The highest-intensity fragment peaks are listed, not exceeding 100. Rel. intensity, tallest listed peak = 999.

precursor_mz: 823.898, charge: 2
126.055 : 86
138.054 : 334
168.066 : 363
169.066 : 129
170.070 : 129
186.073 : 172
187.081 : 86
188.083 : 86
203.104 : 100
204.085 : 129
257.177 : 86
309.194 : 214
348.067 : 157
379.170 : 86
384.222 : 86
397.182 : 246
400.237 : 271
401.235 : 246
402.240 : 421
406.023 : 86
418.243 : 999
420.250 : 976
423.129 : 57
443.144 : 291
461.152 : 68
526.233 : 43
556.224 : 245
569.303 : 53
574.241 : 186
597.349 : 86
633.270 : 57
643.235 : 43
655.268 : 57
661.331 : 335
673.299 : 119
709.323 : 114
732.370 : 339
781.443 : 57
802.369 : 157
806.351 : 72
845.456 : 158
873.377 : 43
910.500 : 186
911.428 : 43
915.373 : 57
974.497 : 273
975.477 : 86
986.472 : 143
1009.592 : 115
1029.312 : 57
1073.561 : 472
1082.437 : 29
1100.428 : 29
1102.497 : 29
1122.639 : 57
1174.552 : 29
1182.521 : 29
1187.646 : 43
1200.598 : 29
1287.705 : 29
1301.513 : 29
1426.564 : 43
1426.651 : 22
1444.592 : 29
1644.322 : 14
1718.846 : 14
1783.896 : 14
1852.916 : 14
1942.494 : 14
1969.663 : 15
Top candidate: DDETIVEIAPM[Oxidation]EIR
Match probability: 99%
Formula: C69H115N17O27S
Intensity explained: 28%
Backbone bonds with an ion: 7 of 13
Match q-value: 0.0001
Precursor neutral mass: 1645.781 Da
Peaks accounted for: 443.144 b4-H2O, 461.152 b4, 556.224 b5-H2O, 574.241 b5, 661.331 y5, 673.299 b6, 732.370 y6, 845.456 y7, 910.500 y8-CH4SO, 974.497 y8, 986.472 b9, 1073.561 y9, 1287.705 y11

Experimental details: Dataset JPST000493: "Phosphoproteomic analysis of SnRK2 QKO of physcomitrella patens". Recorded for this sample: organism: Physcomitrella patens. Protease: trypsin. The peptides were measured on TripleTOF 5600.